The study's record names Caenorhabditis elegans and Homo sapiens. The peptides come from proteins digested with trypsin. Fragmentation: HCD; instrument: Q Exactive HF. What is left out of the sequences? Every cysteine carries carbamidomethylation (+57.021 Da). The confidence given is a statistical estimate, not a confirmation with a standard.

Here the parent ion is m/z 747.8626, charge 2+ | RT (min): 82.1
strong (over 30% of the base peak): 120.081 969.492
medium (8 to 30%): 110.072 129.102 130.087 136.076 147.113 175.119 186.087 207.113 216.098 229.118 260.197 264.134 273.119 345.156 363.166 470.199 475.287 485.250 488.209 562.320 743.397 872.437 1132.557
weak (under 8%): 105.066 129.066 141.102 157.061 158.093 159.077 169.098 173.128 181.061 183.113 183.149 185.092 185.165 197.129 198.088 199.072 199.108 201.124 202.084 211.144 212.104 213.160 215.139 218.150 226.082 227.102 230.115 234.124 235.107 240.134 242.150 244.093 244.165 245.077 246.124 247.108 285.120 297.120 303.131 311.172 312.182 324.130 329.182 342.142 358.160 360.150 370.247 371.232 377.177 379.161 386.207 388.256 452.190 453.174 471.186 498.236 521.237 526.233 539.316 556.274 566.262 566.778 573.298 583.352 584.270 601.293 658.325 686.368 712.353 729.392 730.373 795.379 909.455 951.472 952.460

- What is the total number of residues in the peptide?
  The peptide is 12 residues long.

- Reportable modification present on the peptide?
  Modifications to report: none.

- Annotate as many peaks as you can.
  110.072	H immonium
120.081	F immonium
136.076	Y immonium
158.093	y1-17
175.119	y1
198.088	internal SQ-18
199.108	internal PE-28
207.113	a2
216.098	internal SQ
227.102	internal PE
235.107	b2
312.182	y2
345.156	b3-18
363.166	b3
379.161	internal SQY
485.250	y8^2+
498.236	a4
526.233	b4
566.778	y9^2+
658.325	internal PEGFNL
686.368	y5
743.397	y6
872.437	y7
951.472	y8-18
952.460	y8-17
969.492	y8
1132.557	y9

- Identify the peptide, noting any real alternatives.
  FSQYPEGFNLHR
Est. probability: 99%

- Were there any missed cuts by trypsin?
  Missed cleavages: none.

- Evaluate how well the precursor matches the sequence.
  m/z calculated: 747.8599. Resulting error: +3.7 ppm.